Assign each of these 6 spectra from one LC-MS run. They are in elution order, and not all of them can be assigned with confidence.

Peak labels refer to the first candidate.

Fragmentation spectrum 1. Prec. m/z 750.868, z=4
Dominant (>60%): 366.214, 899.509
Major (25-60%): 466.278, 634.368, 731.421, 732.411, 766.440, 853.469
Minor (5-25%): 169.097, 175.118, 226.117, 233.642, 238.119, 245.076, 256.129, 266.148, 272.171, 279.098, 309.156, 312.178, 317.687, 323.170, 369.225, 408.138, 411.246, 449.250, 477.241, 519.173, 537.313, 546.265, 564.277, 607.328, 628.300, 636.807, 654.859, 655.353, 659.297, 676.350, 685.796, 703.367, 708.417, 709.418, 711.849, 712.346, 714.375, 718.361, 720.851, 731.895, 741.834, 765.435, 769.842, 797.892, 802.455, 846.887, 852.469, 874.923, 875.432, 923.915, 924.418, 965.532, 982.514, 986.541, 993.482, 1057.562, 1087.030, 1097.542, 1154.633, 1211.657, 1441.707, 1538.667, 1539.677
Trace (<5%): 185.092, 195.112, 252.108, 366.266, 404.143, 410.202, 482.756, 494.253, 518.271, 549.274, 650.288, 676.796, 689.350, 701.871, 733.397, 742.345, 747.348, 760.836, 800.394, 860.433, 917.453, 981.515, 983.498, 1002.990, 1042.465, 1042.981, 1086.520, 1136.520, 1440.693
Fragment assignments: 175.118 (y1) | 272.171 (y2) | 369.225 (y3) | 466.278 (y4) | 233.642 (y4²⁺) | 537.313 (y5) | 634.368 (y6) | 317.687 (y6²⁺) | 731.421 (y7) | 366.214 (y7²⁺) | 802.455 (y8) | 899.509 (y9) | 986.541 (y10) | 1154.633 (y12) | 1211.657 (y13) | 654.859 (y14²⁺) | 731.895 (y16²⁺) | 252.108 (b3) | 494.253 (b5) | 607.328 (b6) | 685.796 (b15²⁺) | 1538.667 (b17) | 769.842 (b17²⁺) | 846.887 (b19²⁺) | 923.915 (b21²⁺) | 449.250 (y4-NH3) | 676.350 (b7-H3PO4) | 860.433 (b9-H3PO4) | 917.453 (b10-H3PO4) | 636.807 (b15-H3PO4²⁺) | 676.796 (b15-H2O²⁺) | 1440.693 (b17-H3PO4) | 720.851 (b17-H3PO4²⁺) | 760.836 (b17-H2O²⁺) | 797.892 (b19-H3PO4²⁺) | 874.923 (b21-H3PO4²⁺) | 1042.465 (b24-H2O²⁺) | 1086.520 (b26-H3PO4²⁺) | 169.097 (internal PA) | 185.092 (internal PS) | 195.112 (internal PP) | 226.117 (internal GPA) | 238.119 (internal PAS-H2O) | 256.129 (internal PAS) | 266.148 (internal PAP) | 309.156 (internal PGPG) | 323.170 (internal GPAP) | 410.202 (internal PGPAS) | 875.432 (b21-H3PO4²⁺ isotope) | 924.418 (b21²⁺ isotope) | 1087.030 (b26-H3PO4²⁺ isotope) | 1441.707 (b17-H3PO4 isotope) | 1539.677 (b17 isotope)
ID: GGHNKIS(ph)PSGPGGSGPAPGPGPASPAPPAPPPR (confidence 0.80); else GGHNKISPS(ph)GPGGSGPAPGPGPASPAPPAPPPR (confidence 0.15); else GGHNKISPSGPGGS(ph)GPAPGPGPASPAPPAPPPR (confidence 0.05)

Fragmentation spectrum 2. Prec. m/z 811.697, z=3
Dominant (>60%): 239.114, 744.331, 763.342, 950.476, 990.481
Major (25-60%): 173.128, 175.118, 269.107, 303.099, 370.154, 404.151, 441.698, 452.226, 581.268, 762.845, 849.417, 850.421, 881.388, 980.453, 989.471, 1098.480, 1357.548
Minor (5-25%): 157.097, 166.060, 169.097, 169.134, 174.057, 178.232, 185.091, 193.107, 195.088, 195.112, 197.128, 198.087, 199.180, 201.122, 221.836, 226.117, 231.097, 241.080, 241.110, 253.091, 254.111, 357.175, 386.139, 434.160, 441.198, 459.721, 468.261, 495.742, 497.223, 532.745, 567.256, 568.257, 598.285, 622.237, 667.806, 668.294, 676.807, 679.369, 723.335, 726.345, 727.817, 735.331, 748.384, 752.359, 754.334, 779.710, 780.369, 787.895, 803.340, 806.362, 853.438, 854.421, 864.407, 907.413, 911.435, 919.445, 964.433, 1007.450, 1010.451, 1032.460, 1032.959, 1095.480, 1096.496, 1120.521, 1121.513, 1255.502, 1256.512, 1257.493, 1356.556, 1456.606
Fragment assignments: 175.118 (y1) | 452.226 (y3) | 581.268 (y4) | 744.331 (y5) | 881.388 (y6) | 441.198 (y6²⁺) | 980.453 (y7) | 1095.480 (y8) | 1255.502 (y9) | 1356.556 (y10) | 1032.460 (y16²⁺) | 239.114 (b2) | 370.154 (b3) | 254.111 (b4²⁺) | 622.237 (b5) | 735.331 (b6) | 1032.959 (y16²⁺ isotope) | 1256.512 (y9 isotope) | 1357.548 (y10 isotope)
ID: THMHDLKDVTC(cam)DVHYENYR (confidence 0.99)

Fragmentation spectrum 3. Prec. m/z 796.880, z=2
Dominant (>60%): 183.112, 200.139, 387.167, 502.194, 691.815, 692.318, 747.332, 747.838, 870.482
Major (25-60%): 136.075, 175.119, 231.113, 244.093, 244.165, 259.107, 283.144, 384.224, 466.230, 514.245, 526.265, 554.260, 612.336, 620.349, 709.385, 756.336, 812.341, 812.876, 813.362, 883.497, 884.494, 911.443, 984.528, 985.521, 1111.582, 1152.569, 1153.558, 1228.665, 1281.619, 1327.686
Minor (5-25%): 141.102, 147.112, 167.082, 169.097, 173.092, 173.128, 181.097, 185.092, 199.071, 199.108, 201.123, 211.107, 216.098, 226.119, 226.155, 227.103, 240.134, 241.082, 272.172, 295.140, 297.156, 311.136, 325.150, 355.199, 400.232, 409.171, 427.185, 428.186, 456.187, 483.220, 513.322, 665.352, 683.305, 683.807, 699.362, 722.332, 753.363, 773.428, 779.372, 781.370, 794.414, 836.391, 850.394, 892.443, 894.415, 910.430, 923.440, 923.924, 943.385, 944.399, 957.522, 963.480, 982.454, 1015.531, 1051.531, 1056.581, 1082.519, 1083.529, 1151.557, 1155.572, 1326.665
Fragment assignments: 175.119 (y1) | 272.172 (y2) | 400.232 (y3) | 513.322 (y4) | 773.428 (y6) | 870.482 (y7) | 957.522 (y8) | 1111.582 (y10) | 216.098 (b3) | 297.156 (b4-H2O) | 982.454 (b11-H3PO4) | 136.075 (imm Y)
ID: AGSVS(ph)PGSPPYLQPR (confidence 0.85); else another sequence or form (confidence 0.15)

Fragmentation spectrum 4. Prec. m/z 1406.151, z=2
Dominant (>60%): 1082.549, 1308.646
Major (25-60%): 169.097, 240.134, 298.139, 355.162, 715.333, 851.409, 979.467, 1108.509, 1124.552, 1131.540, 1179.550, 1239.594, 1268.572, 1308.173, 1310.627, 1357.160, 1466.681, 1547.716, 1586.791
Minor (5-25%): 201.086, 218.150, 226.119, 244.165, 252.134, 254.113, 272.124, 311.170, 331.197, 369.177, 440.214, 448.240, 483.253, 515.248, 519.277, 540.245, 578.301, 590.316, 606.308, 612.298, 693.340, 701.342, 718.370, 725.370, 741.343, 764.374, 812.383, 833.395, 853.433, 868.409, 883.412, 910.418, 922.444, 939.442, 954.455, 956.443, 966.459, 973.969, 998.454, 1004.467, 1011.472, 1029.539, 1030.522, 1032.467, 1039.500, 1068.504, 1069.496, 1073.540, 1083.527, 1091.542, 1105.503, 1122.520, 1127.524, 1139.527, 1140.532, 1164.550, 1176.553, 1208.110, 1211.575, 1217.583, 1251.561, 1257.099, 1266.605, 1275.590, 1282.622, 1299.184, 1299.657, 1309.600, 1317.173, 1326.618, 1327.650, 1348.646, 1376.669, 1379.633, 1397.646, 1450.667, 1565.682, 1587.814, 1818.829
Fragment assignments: 218.150 (y2) | 448.240 (y4) | 519.277 (y5) | 590.316 (y6) | 718.370 (y7) | 833.395 (y8) | 1004.467 (y10) | 1105.503 (y11) | 1176.553 (y12) | 1376.669 (y14) | 1586.791 (y16) | 956.443 (y19²⁺) | 1131.540 (y22²⁺) | 1217.583 (y24²⁺) | 701.342 (y7-NH3) | 868.409 (y17-H2O²⁺) | 1082.549 (y22-H3PO4²⁺) | 1122.520 (y22-H2O²⁺) | 1257.099 (y25-H2O²⁺) | 883.412 (b8-NH3) | 1127.524 (b11-H3PO4) | 1357.160 (precursor-H3PO4²⁺) | 1397.646 (precursor-NH3²⁺)
ID: T(ph)VPATPPRTGS(ph)PLTVATGNDQAATEAK (confidence 0.95)

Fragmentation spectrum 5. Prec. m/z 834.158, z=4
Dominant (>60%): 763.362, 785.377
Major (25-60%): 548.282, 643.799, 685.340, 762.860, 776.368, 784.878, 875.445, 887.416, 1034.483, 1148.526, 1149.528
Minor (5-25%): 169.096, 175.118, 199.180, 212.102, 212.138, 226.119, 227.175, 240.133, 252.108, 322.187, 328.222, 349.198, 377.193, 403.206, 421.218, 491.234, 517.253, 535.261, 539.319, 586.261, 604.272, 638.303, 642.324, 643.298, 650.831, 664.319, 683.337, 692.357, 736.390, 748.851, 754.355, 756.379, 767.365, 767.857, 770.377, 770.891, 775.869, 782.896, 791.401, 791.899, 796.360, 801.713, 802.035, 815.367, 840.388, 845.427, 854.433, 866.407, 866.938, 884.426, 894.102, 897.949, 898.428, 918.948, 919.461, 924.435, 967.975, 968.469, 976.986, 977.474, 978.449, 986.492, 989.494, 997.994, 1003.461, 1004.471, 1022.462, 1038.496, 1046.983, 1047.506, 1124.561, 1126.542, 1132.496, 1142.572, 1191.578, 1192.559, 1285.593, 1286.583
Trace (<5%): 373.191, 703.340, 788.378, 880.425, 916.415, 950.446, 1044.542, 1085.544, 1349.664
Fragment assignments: 175.118 (y1) | 650.831 (y10²⁺) | 840.388 (y13²⁺) | 924.435 (y15²⁺) | 1046.983 (y18²⁺) | 227.175 (b2) | 328.222 (b3) | 539.319 (b5) | 1142.572 (b11) | 642.324 (y10-NH3²⁺) | 791.401 (y13-H3PO4²⁺) | 875.445 (y15-H3PO4²⁺) | 997.994 (y18-H3PO4²⁺) | 1124.561 (b11-H2O) | 199.180 (a2) | 791.899 (y13-H3PO4²⁺ isotope)
ID: LLTPNPGYGTQVGTSPAPTT(ph)PTEEEDLRRR (confidence 0.80); else LLTPNPGYGTQVGTSPAPT(ph)TPTEEEDLRRR (confidence 0.05)

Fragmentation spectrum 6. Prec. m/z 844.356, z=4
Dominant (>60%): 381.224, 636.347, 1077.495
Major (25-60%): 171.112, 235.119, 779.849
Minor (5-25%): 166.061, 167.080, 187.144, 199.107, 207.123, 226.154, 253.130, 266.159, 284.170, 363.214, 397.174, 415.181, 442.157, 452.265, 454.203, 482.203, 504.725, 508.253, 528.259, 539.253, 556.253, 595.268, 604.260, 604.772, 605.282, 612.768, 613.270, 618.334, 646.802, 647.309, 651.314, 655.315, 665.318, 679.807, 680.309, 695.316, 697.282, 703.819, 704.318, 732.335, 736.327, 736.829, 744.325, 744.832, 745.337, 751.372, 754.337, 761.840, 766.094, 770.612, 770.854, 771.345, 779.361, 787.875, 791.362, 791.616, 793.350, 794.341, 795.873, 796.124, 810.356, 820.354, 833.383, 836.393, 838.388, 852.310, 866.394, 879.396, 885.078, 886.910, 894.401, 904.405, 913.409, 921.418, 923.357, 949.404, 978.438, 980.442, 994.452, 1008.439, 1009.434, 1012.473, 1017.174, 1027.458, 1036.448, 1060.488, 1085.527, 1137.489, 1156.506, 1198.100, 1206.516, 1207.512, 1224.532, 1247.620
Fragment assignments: 284.170 (y2) | 381.224 (y3) | 452.265 (y4) | 636.347 (y6) | 751.372 (y7) | 866.394 (y8) | 980.442 (y9) | 1077.495 (y10) | 539.253 (y10²⁺) | 679.807 (y13²⁺) | 744.325 (y14²⁺) | 779.849 (y15²⁺) | 836.393 (y16²⁺) | 886.910 (y17²⁺) | 199.107 (b2) | 415.181 (b4) | 528.259 (b5) | 665.318 (b6) | 779.361 (b7) | 894.401 (b8) | 1008.439 (b9) | 504.725 (b9²⁺) | 852.310 (b14²⁺) | 266.159 (y2-H2O) | 363.214 (y3-H2O) | 618.334 (y6-H2O) | 482.203 (y9-NH3²⁺) | 1060.488 (y10-NH3) | 770.854 (y15-H2O²⁺) | 771.345 (y15-NH3²⁺) | 921.418 (y18-H3PO4²⁺) | 397.174 (b4-H2O) | 647.309 (b6-H2O) | 1137.489 (b10-H2O) | 1224.532 (b11-H3PO4) | 612.768 (b11-H3PO4²⁺) | 171.112 (a2) | 207.123 (internal HP-CO) | 235.119 (internal HP) | 442.157 (internal PNDD) | 613.270 (b11-H3PO4²⁺ isotope) | 680.309 (y13²⁺ isotope) | 744.832 (y14²⁺ isotope) | 745.337 (y14²⁺ 2nd isotope) | 1009.434 (b9 isotope)
ID: TPSELHNDNFS(ph)LS(ph)TIAEGSHPNDDPSAPHK (confidence 0.90); else TPSELHNDNFS(ph)LST(ph)IAEGSHPNDDPSAPHK (confidence 0.05)

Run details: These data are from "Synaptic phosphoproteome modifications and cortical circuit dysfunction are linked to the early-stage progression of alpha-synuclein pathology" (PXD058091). Species: Mus musculus. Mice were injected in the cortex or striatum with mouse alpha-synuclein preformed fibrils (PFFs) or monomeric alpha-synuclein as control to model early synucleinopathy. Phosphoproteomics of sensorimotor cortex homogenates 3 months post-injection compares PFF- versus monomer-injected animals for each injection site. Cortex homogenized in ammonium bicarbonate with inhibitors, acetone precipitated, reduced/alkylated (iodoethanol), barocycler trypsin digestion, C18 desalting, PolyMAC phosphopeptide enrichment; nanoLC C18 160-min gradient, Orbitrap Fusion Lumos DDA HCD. Experimental condition: strain: C57; material: sensorimotor cortex homogenate; treatment: alpha-synuclein preformed fibrils; time: 3 months post-injection; extract: phosphopeptide enrichment (PolyMAC). Protease: trypsin. Mass spectrometer Orbitrap Fusion Lumos, fragmentation HCD.